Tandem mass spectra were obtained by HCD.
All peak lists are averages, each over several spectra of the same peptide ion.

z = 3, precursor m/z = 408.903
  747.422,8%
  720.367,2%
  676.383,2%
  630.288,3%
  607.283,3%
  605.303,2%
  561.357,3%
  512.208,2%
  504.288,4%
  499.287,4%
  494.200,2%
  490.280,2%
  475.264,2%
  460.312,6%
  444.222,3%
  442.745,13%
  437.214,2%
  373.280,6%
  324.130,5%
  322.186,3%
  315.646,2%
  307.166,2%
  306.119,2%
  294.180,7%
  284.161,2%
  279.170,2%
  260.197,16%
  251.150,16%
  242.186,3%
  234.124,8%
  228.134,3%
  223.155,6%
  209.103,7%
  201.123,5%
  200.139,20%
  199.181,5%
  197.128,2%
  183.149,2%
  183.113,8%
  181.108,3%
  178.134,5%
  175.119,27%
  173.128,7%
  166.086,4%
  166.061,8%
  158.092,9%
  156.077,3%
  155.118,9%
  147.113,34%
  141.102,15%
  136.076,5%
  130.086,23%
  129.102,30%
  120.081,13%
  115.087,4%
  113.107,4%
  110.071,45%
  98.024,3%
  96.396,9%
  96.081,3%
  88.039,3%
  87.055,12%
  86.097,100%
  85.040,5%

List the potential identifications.
NILHADTSLLK
How sure: firm

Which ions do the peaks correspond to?
immonium L/I (86.097), immonium H (110.071), y1 (147.113), y1-H2O (129.102), y1-NH3 (130.086), a2 (200.139), int(LH) (251.150), y2 (260.197), y8++ (442.745), a1 (87.055), y7 (747.422), int(SL-H2O) (183.113), int(SL-CO) (173.128), int(HA) (209.103), int(LH-CO) (223.155), y4 (460.312), y3 (373.280), int(SL) (201.123), int(HAD) (324.130), y9++ (499.287), y5 (561.357), int(HA-CO) (181.108), immonium D (88.039), y2-H2O (242.186), int(LHA) (322.186), b2 (228.134), int(LHAD) (437.214), y6 (676.383), y9-H2O++ (490.280)

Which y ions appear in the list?
y1, y2, y3, y4, y5, y6, y7, y8 and y9.

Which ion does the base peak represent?
The peak at m/z 86.097 comes from immonium L/I, that is, the immonium ion of leucine or isoleucine.

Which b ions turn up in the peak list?
b2.

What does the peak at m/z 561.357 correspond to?
m/z 561.357, ion y5, the last 5 residues (TSLLK), charge 1+.